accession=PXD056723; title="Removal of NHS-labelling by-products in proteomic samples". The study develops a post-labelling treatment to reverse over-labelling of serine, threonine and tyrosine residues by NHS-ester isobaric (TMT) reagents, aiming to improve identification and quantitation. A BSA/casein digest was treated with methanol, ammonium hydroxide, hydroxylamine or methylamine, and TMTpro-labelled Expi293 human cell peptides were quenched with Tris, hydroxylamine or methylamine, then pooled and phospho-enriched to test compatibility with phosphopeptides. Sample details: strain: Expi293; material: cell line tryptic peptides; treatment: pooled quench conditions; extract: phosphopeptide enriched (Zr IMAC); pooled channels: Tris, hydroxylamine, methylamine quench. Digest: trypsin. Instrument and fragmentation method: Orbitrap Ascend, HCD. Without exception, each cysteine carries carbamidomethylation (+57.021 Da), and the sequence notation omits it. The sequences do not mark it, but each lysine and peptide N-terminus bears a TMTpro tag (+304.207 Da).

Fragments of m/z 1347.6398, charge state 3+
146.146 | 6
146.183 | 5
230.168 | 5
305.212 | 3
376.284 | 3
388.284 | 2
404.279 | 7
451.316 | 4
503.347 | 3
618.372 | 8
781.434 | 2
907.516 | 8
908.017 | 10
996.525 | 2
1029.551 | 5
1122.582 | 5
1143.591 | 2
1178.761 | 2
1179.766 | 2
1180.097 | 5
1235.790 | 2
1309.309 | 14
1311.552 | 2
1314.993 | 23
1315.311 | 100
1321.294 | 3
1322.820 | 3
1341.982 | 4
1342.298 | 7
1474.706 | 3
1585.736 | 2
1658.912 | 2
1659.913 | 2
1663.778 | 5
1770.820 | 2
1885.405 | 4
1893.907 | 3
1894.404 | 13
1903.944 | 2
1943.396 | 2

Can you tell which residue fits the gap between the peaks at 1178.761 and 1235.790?
They sit 57.029 apart, and that matches glycine (G) (residue mass 57.021).

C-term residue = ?
Residue: lysine (K).

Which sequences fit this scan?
{"VVDYSQFQES[Phospho]DDADEDYGRDSGPPTKK": 0.98}

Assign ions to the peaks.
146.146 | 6 ?
146.183 | 5 ?
230.168 | 5 ?
305.212 | 3 intact tag
376.284 | 3 a(1)
388.284 | 2 ?
404.279 | 7 b(1)
451.316 | 4 y(1)
503.347 | 3 b(2)
618.372 | 8 b(3)
781.434 | 2 b(4)
907.516 | 8 y(11)²⁺
908.017 | 10 y(11)²⁺+i
996.525 | 2 b(6)
1029.551 | 5 y(13)²⁺
1122.582 | 5 y(15)²⁺
1143.591 | 2 b(7)
1178.761 | 2 y(5)
1179.766 | 2 y(5)+i
1180.097 | 5 y(16)²⁺
1235.790 | 2 y(6)
1309.309 | 14 ?
1311.552 | 2 ?
1314.993 | 23 ?
1315.311 | 100 ?
1321.294 | 3 ?
1322.820 | 3 y(7)
1341.982 | 4 ?
1342.298 | 7 ?
1474.706 | 3 ?
1585.736 | 2 ?
1658.912 | 2 ?
1659.913 | 2 ?
1663.778 | 5 ?
1770.820 | 2 ?
1885.405 | 4 ?
1893.907 | 3 ?
1894.404 | 13 ?
1903.944 | 2 ?
1943.396 | 2 ?

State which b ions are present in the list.
b1, b2, b3, b4, b6 and b7.